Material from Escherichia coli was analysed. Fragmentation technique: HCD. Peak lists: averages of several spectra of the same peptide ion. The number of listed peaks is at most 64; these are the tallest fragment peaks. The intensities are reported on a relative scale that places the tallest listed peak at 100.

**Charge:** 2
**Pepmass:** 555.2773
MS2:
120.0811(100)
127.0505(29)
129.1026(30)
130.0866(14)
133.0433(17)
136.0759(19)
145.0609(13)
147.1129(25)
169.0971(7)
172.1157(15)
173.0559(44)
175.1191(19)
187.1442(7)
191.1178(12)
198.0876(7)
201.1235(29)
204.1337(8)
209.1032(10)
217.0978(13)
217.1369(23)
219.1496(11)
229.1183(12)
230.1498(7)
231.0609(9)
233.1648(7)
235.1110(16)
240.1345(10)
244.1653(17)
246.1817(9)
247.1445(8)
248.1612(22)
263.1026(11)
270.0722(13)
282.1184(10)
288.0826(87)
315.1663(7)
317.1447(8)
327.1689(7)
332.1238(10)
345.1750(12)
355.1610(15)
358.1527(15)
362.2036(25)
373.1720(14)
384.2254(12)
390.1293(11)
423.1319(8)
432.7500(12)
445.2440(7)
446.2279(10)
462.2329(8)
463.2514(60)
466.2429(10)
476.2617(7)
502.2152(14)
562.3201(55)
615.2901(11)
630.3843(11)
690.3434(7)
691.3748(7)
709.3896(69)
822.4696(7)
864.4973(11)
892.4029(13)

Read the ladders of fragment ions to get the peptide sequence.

The 2+ precursor ion, m/z 555.2773, has neutral mass 1108.540 Da.

y-ion series, C-terminus onward, starting at 19.018 (water plus a proton):
y1 147.1129: +128.0951 = K
y2 248.1612: +101.0483 = T
y3 362.2036: +114.0424 = N
y4 463.2514: +101.0478 = T
y5 562.3201: +99.0687 = V
y6 709.3896: +147.0695 = F
y7 822.4696: +113.0800 = L/I
Remaining mass between the last y ion and MH+: 287.08 = a gap that this step does not resolve

b ladder, starting at 1.007 for a proton, read from the N-terminus:
b2 173.0559: +172.0486 = a gap that could be D + G
b3 288.0826: +115.0267 = D

Partial sequence: [172.0486 Da]DLFVTNTK. L = Leu or Ile.

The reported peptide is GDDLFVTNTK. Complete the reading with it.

Gap 172.0486 -> GD (172.048)
Its calculated mass is 1108.540 Da, and the precursor gives 1108.540.

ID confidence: very strong
Interpreted peaks: 120.0811 [imm F]; 129.1026 [y1-H2O]; 130.0866 [y1-NH3]; 145.0609 [a2]; 147.1129 [y1]; 173.0559 [b2]; 201.1235 [internal VT]; 219.1496 [internal FV-CO]; 229.1183 [internal DL]; 230.1498 [y2-H2O]; 231.0609 [internal DD]; 247.1445 [internal FV]; 248.1612 [y2]; 270.0722 [b3-H2O]; 288.0826 [b3]; 315.1663 [internal VTN]; 317.1447 [internal TNT]; 345.1750 [y3-NH3]; 362.2036 [y3]; 445.2440 [y4-H2O]; 446.2279 [y4-NH3]; 462.2329 [internal FVTN]; 463.2514 [y4]; 562.3201 [y5]; 691.3748 [y6-H2O]; 709.3896 [y6]; 822.4696 [y7]